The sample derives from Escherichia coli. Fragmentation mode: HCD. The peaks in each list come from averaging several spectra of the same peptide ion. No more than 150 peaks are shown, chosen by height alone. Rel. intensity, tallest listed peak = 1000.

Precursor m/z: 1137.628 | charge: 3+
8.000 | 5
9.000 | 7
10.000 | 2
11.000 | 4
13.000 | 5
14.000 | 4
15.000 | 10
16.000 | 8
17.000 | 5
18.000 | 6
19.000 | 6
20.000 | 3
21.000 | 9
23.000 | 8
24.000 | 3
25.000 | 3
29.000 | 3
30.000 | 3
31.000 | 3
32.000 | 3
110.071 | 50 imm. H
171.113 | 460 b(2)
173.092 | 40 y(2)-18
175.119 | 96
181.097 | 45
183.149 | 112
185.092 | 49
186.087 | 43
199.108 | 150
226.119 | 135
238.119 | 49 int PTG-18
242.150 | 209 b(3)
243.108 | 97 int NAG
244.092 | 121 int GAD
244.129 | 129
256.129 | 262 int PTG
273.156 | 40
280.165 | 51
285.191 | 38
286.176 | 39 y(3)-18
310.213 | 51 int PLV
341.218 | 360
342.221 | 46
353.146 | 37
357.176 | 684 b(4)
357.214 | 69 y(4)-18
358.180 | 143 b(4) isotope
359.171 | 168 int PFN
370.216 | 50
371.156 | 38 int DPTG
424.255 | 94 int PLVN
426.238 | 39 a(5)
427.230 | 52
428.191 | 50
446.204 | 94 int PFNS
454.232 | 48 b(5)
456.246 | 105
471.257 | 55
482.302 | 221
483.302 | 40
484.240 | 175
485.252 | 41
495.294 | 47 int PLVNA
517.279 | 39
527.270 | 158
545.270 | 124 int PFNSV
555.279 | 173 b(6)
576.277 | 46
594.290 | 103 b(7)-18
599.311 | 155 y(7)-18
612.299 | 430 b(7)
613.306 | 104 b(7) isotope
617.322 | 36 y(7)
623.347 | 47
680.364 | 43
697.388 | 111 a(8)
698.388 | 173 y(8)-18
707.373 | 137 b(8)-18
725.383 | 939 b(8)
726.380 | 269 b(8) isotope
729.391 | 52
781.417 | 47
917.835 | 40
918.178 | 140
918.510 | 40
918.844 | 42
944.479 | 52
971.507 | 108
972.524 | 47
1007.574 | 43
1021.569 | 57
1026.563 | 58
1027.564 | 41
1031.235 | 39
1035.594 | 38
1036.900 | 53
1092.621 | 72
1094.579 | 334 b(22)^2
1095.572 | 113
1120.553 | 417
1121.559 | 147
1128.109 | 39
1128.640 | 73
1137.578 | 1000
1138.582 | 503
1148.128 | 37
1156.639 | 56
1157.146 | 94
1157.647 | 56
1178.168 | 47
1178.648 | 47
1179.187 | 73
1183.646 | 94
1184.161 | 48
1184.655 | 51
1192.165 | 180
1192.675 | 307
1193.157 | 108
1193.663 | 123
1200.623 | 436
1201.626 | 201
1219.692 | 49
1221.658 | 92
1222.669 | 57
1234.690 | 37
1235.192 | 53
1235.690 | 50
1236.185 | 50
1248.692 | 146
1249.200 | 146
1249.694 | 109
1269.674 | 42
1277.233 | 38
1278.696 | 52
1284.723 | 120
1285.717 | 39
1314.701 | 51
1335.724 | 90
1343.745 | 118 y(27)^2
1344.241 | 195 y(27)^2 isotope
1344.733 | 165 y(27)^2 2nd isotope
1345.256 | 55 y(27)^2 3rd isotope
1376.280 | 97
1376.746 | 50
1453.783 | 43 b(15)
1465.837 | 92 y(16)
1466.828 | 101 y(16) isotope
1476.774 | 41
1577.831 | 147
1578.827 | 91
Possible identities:
  IGADPTGLPFNSVIALELHGGKPLSPLVNAGAIAT (confidence 90%)
Modifications: none | Backbone bonds with an ion: 11 of 34 | Source protein: Glutaminase 1 (glsA1, P77454) | Stretches of unproven order: I1-G2, P9-A15, L16-H19, G20-K22, P23-V28, N29-T35